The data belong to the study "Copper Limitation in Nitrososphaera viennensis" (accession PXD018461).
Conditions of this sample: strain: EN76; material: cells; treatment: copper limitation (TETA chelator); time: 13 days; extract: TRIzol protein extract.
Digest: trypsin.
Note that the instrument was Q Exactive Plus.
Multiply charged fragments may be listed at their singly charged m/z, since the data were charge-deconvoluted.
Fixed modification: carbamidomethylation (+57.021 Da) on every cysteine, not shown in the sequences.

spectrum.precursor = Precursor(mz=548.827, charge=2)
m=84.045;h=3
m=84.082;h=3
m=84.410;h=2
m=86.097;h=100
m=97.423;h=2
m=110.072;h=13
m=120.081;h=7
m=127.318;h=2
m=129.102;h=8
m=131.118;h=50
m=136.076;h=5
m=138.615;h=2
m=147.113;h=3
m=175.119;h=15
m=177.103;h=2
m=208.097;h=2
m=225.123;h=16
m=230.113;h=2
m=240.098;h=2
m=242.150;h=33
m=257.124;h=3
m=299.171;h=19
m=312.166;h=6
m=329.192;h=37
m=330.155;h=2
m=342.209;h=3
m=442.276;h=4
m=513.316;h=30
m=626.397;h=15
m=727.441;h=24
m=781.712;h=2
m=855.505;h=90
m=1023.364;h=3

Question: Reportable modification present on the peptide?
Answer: No modifications to list.

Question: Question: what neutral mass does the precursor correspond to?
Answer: 1095.639 Da, found by subtracting 1.00728 from the m/z and multiplying the difference by 2.

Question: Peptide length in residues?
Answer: A total of 11 residues.

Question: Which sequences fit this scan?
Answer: LQGATIAIPGR
Posterior probability: 0.99

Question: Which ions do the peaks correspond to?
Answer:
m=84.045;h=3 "Q-NH3 immonium"
m=84.082;h=3 "?"
m=84.410;h=2 "?"
m=86.097;h=100 "L/I immonium"
m=97.423;h=2 "?"
m=110.072;h=13 "?"
m=120.081;h=7 "?"
m=127.318;h=2 "?"
m=129.102;h=8 "?"
m=131.118;h=50 "?"
m=136.076;h=5 "?"
m=138.615;h=2 "?"
m=147.113;h=3 "?"
m=175.119;h=15 "y1"
m=177.103;h=2 "?"
m=208.097;h=2 "?"
m=225.123;h=16 "b2-NH3"
m=230.113;h=2 "internal GAT"
m=240.098;h=2 "?"
m=242.150;h=33 "b2"
m=257.124;h=3 "internal QGA"
m=299.171;h=19 "b3"
m=312.166;h=6 "y3-NH3"
m=329.192;h=37 "y3"
m=330.155;h=2 "?"
m=342.209;h=3 "?"
m=442.276;h=4 "y4"
m=513.316;h=30 "y5"
m=626.397;h=15 "y6"
m=727.441;h=24 "y7"
m=781.712;h=2 "?"
m=855.505;h=90 "y9"
m=1023.364;h=3 "?"

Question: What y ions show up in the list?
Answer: y1, y3, y4, y5, y6, y7 and y9.

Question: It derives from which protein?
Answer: 1,4-dihydroxy-6-naphtoate synthase (mqnD, A0A060HRK6), residues 97 to 107.

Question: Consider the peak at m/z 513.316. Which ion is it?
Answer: The identity of the m/z 513.316 peak is y5: the last 5 residues (AIPGR), charge 1+.

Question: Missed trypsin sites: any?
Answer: No.